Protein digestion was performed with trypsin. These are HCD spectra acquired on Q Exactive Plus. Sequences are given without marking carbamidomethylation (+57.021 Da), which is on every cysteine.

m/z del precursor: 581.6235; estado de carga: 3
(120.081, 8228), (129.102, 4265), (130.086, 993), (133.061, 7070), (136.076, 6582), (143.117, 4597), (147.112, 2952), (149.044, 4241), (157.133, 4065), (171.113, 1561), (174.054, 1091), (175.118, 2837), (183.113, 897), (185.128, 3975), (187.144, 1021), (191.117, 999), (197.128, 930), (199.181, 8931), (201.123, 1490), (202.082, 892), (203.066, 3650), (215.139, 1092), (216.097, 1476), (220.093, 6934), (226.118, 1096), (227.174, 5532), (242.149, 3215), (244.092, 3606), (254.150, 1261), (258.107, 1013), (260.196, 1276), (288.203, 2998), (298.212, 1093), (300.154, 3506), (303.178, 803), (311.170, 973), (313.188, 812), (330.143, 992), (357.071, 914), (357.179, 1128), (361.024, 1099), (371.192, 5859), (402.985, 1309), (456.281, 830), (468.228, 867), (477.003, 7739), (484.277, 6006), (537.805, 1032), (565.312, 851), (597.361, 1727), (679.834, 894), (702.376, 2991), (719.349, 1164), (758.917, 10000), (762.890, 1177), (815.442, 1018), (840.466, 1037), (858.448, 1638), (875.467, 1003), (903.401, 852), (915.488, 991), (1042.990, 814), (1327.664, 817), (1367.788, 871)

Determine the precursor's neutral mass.
Result 1741.849 Da; calc: (m/z − 1.00728) × 3.

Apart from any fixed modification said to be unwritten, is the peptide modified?
The answer is no.

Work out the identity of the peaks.
133.06  y1+ +N
220.09  y2+ +S
185.13  b2+ +IA
300.15  b3+ +D
371.19  b4+ +A
484.28  b5+ +L
597.36  b6+ +I
202.08  y2-H2O+
203.07  y2-NH3+
330.14  y3-H2O+
157.13  a2+
456.28  a5+
258.11  int. ADA
298.21  int. ALI
357.18  int. INE

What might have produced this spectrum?
IADALINEAQQDLQSN, 0.99